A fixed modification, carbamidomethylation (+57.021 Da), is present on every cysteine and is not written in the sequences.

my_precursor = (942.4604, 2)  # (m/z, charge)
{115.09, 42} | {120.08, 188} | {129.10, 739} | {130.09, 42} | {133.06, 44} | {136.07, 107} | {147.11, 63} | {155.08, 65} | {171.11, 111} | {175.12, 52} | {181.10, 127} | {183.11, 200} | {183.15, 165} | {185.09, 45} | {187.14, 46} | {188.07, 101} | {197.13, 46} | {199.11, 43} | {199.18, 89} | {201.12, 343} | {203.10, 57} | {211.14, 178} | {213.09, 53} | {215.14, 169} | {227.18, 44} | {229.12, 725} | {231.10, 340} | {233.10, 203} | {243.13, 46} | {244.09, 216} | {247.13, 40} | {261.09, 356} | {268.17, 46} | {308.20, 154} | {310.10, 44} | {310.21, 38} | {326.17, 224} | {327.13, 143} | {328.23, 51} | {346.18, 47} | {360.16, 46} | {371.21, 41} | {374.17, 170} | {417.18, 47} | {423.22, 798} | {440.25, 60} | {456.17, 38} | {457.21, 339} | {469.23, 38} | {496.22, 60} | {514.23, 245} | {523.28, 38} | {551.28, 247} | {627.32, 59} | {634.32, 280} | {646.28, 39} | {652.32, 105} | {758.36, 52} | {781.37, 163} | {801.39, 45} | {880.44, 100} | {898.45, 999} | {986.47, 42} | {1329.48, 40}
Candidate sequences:
  DLMGPLMDLPPIDQTEV | 0.99
Modifications: none | Matched intensity: 46% | Bonds covered: 9 of 16 | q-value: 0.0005 | Measured neutral mass: 1882.906 Da | Specificity: one end was not made by the enzyme | Residues whose order the peaks leave open: D1-L2, D8-L9, P11-T15, E16-V17
Labelled peaks: {"a2": 201.12, "b2": 229.12, "y2": 247.13, "internal GPL": 268.17, "internal LPP": 308.20, "internal DLP": 326.17, "b3": 360.16, "b4": 417.18, "internal DLPP": 423.22, "internal PLMD": 457.21, "b5-18": 496.22, "b5": 514.23, "internal PPIDQ": 551.28, "b6": 627.32, "b7": 758.36, "y7": 801.39, "y8-18": 880.44, "y8": 898.45, "b9": 986.47}

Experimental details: Species in the dataset: Spodoptera frugiperda and Trichoplusia ni. The protease used was trypsin. Charge deconvolution was applied to those fragments whose charge was readable.